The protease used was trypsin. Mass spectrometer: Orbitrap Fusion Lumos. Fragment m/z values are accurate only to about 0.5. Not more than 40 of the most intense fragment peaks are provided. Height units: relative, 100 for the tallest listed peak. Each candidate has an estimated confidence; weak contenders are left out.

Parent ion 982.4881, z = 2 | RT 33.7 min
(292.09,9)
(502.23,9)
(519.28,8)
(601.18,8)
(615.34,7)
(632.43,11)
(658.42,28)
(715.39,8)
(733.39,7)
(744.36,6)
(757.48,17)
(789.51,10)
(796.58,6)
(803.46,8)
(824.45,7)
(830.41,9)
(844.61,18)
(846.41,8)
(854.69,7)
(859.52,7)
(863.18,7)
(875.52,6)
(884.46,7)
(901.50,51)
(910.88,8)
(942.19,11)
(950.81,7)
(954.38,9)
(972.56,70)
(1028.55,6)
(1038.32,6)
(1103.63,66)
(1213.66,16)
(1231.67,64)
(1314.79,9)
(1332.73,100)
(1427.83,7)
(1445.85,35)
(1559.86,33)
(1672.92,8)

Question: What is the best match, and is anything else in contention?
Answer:
1) GSM(+15.99)LNLTQMAGSVGQQAVR, probability 99%

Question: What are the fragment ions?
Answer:
  658.42 y6
  757.48 y7
  844.61 y8
  901.50 y9
  972.56 y10
  1103.63 y11
  1231.67 y12
  1332.73 y13
  1445.85 y14
  1559.86 y15
  1672.92 y16
  954.38 y18^2
  292.09 b3
  519.28 b5
  632.43 b6
  733.39 b7
  884.46 y9-NH3
  1213.66 y12-H2O
  1314.79 y13-H2O
  1427.83 y14-H2O
  502.23 b5-NH3
  615.34 b6-NH3
  715.39 b7-H2O

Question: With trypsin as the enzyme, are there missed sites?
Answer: There are none.